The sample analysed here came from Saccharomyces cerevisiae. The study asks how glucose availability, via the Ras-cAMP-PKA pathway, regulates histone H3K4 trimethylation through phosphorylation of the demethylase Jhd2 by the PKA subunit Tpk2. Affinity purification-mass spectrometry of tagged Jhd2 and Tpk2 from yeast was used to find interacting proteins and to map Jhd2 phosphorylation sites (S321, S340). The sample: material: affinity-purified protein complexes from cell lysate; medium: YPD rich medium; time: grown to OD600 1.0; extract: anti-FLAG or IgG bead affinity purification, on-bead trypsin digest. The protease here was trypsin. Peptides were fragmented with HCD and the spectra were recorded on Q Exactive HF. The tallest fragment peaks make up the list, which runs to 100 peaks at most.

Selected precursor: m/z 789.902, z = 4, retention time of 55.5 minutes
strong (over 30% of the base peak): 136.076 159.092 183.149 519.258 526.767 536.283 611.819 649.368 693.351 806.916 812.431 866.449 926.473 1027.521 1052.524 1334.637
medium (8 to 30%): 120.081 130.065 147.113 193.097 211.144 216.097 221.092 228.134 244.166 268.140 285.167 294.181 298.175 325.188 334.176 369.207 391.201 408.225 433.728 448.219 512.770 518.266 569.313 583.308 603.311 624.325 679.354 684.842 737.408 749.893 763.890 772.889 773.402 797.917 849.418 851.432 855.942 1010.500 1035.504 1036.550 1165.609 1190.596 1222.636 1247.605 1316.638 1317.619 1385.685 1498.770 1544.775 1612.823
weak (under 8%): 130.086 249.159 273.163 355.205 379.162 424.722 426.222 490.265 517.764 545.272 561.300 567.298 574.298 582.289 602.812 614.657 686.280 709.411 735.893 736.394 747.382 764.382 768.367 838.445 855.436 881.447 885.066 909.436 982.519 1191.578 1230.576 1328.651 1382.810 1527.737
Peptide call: QRPGQGLEWIGYINPGNGYINYNEKFK picked at isotope +1, probability 85%; QRPGQGLEWIGYINPGN[Deamidated]GYINYNEKFK, probability 10%
The extra dalton could be deamidation or an isotope peak.
Theoretical neutral mass: 3154.5625 Da
Share of listed intensity explained: 56%
Order not fixed by the main ion series: Q1-R2, P3-Q5, G16-K25
Annotation (top candidate): 147.113 (y1) | 294.181 (y2) | 285.167 (b2) | 567.298 (b5) | 624.325 (b6) | 737.408 (b7) | 369.207 (b7^2) | 866.449 (b8) | 433.728 (b8^2) | 1052.524 (b9) | 526.767 (b9^2) | 1165.609 (b10) | 583.308 (b10^2) | 1222.636 (b11) | 611.819 (b11^2) | 1385.685 (b12) | 693.351 (b12^2) | 1498.770 (b13) | 749.893 (b13^2) | 1612.823 (b14) | 806.916 (b14^2) | 855.436 (b15^2) | 130.086 (y1-NH3) | 268.140 (b2-NH3) | 849.418 (b8-NH3) | 424.722 (b8-H2O^2) | 1035.504 (b9-NH3) | 517.764 (b9-H2O^2) | 574.298 (b10-H2O^2) | 602.812 (b11-H2O^2) | 603.311 (b11-NH3^2) | 684.842 (b12-NH3^2) | 797.917 (b14-H2O^2) | 709.411 (a7) | 193.097 (int. GY-CO) | 221.092 (int. GY) | 228.134 (int. IN) | 325.188 (int. INP) | 334.176 (int. IGY) | 391.201 (int. YIN) | 448.219 (int. GYIN) | 519.258 (int. NEKF) | 582.289 (int. PGQGLE) | 120.081 (F immonium) | 136.076 (Y immonium) | 159.092 (W immonium) | 518.266 (b9-H2O^2 iso1) | 855.942 (b15^2 iso1)